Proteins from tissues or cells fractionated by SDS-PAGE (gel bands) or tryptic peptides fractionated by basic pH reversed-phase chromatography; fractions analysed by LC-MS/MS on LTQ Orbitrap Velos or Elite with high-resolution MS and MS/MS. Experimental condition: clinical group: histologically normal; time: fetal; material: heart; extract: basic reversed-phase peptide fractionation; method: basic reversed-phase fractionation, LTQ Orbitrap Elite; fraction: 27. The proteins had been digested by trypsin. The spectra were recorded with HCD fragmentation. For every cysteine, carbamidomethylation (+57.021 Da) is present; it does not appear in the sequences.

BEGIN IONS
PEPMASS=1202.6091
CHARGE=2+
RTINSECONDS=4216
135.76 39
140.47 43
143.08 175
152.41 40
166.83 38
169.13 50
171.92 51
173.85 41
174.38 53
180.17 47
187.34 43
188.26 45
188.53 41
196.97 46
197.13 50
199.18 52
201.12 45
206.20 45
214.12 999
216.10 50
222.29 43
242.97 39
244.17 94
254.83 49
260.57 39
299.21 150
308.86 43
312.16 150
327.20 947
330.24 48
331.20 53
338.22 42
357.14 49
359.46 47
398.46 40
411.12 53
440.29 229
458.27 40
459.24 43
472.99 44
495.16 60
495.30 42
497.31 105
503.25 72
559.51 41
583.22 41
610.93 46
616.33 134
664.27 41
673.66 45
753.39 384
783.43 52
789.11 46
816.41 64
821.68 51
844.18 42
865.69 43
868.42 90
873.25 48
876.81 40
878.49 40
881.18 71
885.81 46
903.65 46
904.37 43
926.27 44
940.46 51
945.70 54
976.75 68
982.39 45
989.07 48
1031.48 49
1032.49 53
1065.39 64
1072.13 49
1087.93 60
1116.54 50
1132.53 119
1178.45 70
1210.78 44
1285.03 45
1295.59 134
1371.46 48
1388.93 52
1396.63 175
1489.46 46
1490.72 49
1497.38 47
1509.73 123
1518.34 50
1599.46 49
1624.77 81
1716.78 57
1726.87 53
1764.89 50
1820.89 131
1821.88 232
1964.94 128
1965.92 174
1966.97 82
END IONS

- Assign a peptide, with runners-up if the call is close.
  (+43.01)-VALIGSPVDLTYTYDHLGDSPK, probability 0.99

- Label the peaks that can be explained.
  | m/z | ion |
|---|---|
| 143.08 | b1 |
| 169.13 | int. PV-CO |
| 197.13 | int. PV |
| 214.12 | b2 |
| 244.17 | y2 |
| 299.21 | a3 |
| 312.16 | int. PVD |
| 327.20 | b3 |
| 331.20 | y3 |
| 440.29 | b4 |
| 497.31 | b5 |
| 503.25 | y5 |
| 616.33 | y6 |
| 753.39 | y7 |
| 868.42 | y8 |
| 1031.48 | y9 |
| 1032.49 | y9 isotope |
| 1132.53 | y10 |
| 1295.59 | y11 |
| 1396.63 | y12 |
| 1509.73 | y13 |
| 1964.94 | y18 |

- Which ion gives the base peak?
  That peak, m/z 214.12, is b2: the first 2 residues (VA), charge 1+.

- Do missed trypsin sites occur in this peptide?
  Missed cleavages: none.

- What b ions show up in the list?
  b1, b2, b3, b4 and b5.